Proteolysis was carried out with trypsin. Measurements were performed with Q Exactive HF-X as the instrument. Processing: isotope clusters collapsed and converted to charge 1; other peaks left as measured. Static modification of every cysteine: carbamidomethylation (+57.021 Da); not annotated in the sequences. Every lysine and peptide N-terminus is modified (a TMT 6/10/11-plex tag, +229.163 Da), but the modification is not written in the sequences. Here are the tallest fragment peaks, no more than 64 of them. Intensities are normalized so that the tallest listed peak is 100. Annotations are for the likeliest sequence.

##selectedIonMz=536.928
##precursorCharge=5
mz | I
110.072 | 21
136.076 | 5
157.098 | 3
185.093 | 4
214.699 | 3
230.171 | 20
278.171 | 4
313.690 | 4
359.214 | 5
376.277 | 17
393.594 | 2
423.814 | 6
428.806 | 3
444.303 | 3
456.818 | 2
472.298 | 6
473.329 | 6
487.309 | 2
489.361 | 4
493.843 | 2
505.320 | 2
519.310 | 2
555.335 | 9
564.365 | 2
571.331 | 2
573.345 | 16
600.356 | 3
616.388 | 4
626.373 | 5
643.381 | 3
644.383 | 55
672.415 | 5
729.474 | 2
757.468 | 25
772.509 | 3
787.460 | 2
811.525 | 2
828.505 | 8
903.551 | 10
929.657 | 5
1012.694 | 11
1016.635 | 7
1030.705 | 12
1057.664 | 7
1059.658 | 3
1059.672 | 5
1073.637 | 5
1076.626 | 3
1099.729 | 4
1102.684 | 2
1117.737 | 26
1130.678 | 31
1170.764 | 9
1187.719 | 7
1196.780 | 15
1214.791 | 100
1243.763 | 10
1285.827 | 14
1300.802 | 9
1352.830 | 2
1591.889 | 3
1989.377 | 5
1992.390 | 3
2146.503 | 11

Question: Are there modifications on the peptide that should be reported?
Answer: No modifications to list.

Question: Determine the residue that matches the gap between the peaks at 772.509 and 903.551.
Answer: With a residue mass of 131.040, methionine (M) matches the gap of 131.042.

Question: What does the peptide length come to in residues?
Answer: The peptide is 15 residues long.

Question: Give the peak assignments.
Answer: {"y1+ +K": 376.277, "y2+ +P": 473.329, "y5+ +KDN": 1059.658, "y6+ +Q": 1187.719, "y7+ +I": 1300.802, "b3+ +NKA": 772.509, "b4+ +M": 903.551, "b5+ +I": 1016.635, "b6+ +N": 1130.678, "b7+ +L": 1243.763, "a6+": 1102.684, "imm. H": 110.072, "tag ion": 230.171}

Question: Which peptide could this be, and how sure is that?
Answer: NKAMINLHIQKDNPK
Assignment confidence: confident, 99%

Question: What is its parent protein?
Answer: CDGSH iron-sulfur domain-containing protein 1 (CISD1, Q9NZ45), residues 41 to 55.

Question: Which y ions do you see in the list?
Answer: y1, y2, y5, y6 and y7.

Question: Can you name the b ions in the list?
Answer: b3, b4, b5, b6 and b7.